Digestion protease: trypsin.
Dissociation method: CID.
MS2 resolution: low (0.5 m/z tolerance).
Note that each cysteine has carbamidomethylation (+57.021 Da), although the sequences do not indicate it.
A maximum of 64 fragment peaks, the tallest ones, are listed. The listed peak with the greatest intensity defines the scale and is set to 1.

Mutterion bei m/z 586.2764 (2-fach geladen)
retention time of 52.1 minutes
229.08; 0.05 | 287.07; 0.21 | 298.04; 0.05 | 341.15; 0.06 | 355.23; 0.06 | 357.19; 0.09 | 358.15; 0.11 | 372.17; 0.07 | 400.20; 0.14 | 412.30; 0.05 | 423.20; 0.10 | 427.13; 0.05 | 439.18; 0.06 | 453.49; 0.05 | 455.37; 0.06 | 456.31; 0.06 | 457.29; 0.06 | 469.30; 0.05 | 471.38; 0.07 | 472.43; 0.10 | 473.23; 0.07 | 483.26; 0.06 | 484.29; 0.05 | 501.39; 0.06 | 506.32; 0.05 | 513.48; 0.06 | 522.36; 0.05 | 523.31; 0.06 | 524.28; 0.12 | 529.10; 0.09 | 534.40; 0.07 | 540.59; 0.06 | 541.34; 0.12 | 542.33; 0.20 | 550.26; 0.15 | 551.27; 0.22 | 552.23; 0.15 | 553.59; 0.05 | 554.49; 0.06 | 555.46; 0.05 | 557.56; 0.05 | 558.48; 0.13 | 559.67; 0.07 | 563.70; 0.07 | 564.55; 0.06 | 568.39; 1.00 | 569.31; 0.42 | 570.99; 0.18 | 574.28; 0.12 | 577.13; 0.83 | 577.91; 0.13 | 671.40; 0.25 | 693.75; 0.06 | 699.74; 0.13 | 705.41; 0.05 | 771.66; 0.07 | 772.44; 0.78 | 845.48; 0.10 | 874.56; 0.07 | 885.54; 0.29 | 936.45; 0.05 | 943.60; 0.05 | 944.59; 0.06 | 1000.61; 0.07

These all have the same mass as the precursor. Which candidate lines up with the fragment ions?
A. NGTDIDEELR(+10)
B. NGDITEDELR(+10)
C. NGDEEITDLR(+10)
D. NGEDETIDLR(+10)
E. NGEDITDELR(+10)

B = NGDITEDELR(+10).

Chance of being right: 99%
Fragment assignments:
y4 542.33
y5 671.40
y6 772.44
y7 885.54
y8 1000.61
b3 287.07
b4 400.20
y4-H2O 524.28
b5-H2O 483.26
a4 372.17
parent-H2O++ 577.13